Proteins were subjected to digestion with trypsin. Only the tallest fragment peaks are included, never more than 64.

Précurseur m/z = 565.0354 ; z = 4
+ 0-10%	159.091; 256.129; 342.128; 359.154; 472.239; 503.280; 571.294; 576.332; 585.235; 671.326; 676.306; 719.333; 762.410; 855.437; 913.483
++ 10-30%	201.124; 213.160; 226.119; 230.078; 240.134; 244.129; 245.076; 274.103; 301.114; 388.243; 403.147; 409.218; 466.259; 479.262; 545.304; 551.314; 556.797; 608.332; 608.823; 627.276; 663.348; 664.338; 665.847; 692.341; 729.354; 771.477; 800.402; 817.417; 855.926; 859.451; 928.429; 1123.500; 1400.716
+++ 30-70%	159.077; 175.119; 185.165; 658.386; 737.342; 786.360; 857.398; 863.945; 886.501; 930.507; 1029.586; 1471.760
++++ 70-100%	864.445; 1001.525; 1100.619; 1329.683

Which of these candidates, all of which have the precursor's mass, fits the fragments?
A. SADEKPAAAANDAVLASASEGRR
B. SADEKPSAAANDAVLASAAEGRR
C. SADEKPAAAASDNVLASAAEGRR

B: SADEKPSAAANDAVLASAAEGRR. The counts of b and y ions that match are 6 for A, 18 for B and 10 for C.

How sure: 99%
Peak labels: b2 = 159.077, y1 = 175.119, int VL-CO = 185.165, int VL = 213.160, int ND = 230.078, int DE = 245.076, int PSA = 256.129, b3 = 274.103, int AND = 301.114, y3 = 388.243, b4 = 403.147, y8^2+ = 409.218, y5-NH3 = 571.294, y12^2+ = 608.332, y14-NH3^2+ = 692.341, y7-NH3 = 729.354, b8 = 786.360, y8-NH3 = 800.402, y8 = 817.417, y18-NH3^2+ = 855.437, b9 = 857.398, y18^2+ = 863.945, y9-NH3 = 913.483, b10 = 928.429, y9 = 930.507, y10 = 1029.586, y11 = 1100.619, y13 = 1329.683, y14 = 1400.716, y15 = 1471.760
Another precursor seems to contribute: KDDIIQLER [z=2] - b2 = 244.129, b3 = 359.154, b4 = 472.239, y4 = 545.304, y5 = 658.386, y6 = 771.477, y7 = 886.501, y8 = 1001.525